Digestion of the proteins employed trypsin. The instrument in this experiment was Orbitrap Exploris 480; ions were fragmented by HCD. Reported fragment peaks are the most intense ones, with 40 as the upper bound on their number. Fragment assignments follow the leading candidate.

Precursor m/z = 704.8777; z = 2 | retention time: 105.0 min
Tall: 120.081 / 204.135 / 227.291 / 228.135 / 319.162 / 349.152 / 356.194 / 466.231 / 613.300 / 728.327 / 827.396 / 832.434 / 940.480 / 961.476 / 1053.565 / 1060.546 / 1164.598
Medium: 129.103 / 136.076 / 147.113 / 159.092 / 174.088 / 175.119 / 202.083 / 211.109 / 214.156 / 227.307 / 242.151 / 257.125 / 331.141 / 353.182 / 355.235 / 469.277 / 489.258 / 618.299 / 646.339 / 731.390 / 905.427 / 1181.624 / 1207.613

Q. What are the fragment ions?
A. 120.081 (imm. F), 129.103 (y1-18), 147.113 (y1), 204.135 (y2), 211.109 (b2-17), 214.156 (int. QL-28), 228.135 (b2), 242.151 (int. QL), 257.125 (int. QQ), 319.162 (y3), 355.235 (int. QLL), 356.194 (b3), 466.231 (y4), 469.277 (b4), 613.300 (y5), 646.339 (y11-18^2+), 728.327 (y6), 827.396 (y7), 940.480 (y8), 1053.565 (y9), 1164.598 (y10-17), 1181.624 (y10)

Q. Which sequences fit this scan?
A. VQQLLVDFFN[+0.9840]GK (secure, 99%)

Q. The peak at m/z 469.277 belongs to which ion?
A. m/z 469.277 is due to b4, that is, the first 4 residues (VQQL), charge 1+.

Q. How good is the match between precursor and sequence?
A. The deviation from the calculated m/z of 704.8772 is +0.7 ppm.

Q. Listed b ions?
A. b2, b3 and b4.